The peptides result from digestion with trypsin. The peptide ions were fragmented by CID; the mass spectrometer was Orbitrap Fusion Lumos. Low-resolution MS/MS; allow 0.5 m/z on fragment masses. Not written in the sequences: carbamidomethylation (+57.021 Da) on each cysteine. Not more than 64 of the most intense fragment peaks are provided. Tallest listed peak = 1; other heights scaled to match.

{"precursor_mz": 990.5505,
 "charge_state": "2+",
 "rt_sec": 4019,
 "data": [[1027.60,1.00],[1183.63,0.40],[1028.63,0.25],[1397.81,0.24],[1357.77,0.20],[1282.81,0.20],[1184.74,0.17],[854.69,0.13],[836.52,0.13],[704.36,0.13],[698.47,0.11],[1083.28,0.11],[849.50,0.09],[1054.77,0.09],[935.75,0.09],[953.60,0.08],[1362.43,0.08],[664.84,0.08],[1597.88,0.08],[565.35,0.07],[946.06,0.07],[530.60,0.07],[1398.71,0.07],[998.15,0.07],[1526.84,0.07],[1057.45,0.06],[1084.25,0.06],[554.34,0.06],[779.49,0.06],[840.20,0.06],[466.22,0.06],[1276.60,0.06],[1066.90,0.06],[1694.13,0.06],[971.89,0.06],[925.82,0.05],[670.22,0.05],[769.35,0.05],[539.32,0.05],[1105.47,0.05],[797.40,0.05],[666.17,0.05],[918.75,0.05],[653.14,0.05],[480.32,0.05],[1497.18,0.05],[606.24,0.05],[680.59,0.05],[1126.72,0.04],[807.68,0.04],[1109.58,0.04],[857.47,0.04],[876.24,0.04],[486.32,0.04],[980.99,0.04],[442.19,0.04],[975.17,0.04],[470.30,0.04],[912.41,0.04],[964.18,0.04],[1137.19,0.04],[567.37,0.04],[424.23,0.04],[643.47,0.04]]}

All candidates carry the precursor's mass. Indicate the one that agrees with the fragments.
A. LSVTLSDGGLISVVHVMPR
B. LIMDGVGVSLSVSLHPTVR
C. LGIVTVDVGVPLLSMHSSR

Answer: C (LGIVTVDVGVPLLSMHSSR). Matching b and y ions: 1 for A, 2 for B and 14 for C.

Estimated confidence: 99%
Ion assignments: y9 (1027.60) | y11 (1183.63) | y9 isotope (1028.63) | y13 (1397.81) | y12 (1282.81) | y11 isotope (1184.74) | b9 (854.69) | b9-18 (836.52) | y6 (704.36) | b7 (698.47) | b10-18 (935.75) | b10 (953.60) | y15 (1597.88) | b6-18 (565.35) | y13 isotope (1398.71) | b8-18 (779.49) | b8 (797.40) | b7-18 (680.59) | y10 (1126.72) | y10-17 (1109.58) | y4 (486.32)